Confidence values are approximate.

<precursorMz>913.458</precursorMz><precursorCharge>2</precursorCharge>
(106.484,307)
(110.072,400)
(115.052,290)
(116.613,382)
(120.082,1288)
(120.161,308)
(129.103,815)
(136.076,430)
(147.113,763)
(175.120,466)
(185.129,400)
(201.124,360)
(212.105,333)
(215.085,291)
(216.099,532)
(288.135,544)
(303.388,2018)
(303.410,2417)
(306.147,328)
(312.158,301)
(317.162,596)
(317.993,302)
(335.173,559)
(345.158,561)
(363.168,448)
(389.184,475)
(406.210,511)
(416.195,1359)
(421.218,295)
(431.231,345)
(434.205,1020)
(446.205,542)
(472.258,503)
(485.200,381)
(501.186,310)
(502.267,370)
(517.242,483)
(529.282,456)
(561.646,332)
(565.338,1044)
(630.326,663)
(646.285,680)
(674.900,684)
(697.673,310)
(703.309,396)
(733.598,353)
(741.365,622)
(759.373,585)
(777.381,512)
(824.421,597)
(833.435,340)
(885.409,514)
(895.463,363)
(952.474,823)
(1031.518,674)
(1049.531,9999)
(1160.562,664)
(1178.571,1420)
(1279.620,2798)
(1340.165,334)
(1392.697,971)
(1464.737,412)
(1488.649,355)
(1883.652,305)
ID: AGSFALTEPGAGSDAFSLK
Match probability: 99%
Modified residues: none; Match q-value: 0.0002; Neutral mass: 1824.901 Da; Cleavage: one end was not made by the enzyme
Peak annotations: Imm-F 120.082 | y1-H2O+ 129.103 | y1+ 147.113 | int. AL 185.129 | int. SL 201.124 | b3+ 216.099 | int. SFA-H2O 288.135 | int. SFA 306.147 | a4+ 335.173 | b4-H2O+ 345.158 | b4+ 363.168 | a5+ 406.210 | b5-H2O+ 416.195 | b5+ 434.205 | int. PGAGSD 485.200 | b6-H2O+ 529.282 | y5+ 565.338 | b7-H2O+ 630.326 | b8-H2O+ 759.373 | b8+ 777.381 | y8+ 824.421 | y9+ 895.463 | y10+ 952.474 | y11-H2O+ 1031.518 | y11+ 1049.531 | y12-H2O+ 1160.562 | y12+ 1178.571 | y13+ 1279.620 | y14+ 1392.697

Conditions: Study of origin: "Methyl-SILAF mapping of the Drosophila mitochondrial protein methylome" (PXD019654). The material is from Drosophila melanogaster. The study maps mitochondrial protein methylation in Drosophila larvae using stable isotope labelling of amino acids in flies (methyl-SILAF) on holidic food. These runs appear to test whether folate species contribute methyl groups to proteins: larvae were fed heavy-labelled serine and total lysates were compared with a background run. Proteins were subjected to digestion with trypsin. Which fragmentation method? HCD.